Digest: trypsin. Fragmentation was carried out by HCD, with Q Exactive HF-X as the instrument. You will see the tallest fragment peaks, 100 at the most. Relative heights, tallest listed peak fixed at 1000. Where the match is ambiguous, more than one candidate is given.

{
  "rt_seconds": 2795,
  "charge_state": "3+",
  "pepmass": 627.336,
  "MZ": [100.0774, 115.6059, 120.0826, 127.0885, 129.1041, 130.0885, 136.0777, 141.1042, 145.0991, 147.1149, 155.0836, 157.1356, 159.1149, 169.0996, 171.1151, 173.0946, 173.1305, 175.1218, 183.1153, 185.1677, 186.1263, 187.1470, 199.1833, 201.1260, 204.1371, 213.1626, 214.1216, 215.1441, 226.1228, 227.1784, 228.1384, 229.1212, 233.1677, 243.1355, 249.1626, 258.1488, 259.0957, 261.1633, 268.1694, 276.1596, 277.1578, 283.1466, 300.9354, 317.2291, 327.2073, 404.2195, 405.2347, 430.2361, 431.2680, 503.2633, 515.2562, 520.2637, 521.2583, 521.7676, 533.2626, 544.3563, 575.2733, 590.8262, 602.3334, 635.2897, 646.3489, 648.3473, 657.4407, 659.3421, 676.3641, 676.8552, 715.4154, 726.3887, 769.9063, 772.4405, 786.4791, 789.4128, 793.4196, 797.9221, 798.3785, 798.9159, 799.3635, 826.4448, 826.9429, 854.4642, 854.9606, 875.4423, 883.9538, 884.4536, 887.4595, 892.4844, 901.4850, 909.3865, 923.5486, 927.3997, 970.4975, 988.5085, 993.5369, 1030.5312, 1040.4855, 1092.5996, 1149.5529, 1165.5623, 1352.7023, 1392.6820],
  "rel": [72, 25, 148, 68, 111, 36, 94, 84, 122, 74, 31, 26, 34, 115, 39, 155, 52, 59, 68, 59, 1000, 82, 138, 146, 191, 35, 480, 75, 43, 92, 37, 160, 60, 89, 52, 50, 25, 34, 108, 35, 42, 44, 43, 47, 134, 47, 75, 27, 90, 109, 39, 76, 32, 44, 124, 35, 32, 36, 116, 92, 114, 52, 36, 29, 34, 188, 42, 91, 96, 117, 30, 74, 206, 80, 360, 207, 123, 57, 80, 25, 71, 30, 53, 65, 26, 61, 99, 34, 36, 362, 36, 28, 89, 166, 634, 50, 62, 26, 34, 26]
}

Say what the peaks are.
120.08 imm(F); 129.10 y1-H2O+; 130.09 y1-NH3+; 147.11 y1+; 201.13 a2+; 229.12 b2+; 258.15 y2-H2O+; 276.16 y2+; 404.22 y3+; 515.26 y4-H2O+; 533.26 y4+; 646.35 y5+; 793.42 y6+; 826.44 y14++; 826.94 y14++ isotope; 875.44 y15-NH3++; 883.95 y15++; 884.45 y15++ isotope; 887.46 b8+; 892.48 y7+; 970.50 b9-H2O+; 988.51 b9+; 993.54 y8+; 1092.60 y9+

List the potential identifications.
LDSTENKVTVFIEQEK
How sure: 99%
Other candidates: none
Apparently also in the isolation window: NVLEYDDVMR/2 at m/z 627.31, with 175.12 y1+; 214.12 b2+; 327.21 b3+; 405.23 y3+; 520.26 y4+; 635.29 y5+; 927.40 y7+; 1040.49 y8+